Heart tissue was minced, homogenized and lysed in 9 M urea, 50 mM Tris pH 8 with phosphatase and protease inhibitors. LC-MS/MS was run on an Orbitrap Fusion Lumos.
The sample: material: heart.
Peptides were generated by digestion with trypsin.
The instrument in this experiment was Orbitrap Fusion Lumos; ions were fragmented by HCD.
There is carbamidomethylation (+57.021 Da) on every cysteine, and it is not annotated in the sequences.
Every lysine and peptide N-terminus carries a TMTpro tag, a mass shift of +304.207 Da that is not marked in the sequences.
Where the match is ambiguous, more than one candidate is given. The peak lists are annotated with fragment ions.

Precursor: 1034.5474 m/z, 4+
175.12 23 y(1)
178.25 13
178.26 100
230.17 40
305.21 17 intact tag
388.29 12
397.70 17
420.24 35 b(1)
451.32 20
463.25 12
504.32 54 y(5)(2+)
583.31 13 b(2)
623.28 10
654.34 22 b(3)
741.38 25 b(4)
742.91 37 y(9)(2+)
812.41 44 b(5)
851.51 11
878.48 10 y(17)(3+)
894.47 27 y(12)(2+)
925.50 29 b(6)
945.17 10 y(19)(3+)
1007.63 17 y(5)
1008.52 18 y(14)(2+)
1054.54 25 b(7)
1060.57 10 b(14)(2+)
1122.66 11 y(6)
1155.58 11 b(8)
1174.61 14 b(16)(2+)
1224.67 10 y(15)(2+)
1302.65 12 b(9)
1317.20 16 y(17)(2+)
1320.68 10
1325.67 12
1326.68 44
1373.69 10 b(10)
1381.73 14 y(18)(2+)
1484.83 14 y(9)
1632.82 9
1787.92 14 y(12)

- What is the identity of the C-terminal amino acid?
  Arginine, R.

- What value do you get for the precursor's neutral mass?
  4134.160 Da, which is the difference m/z − 1.00728 multiplied by 4.

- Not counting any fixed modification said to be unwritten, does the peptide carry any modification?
  No.

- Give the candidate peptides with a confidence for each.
  DYASALETFAEGQKLDSTDTNFDTWIKR
P(correct): 0.99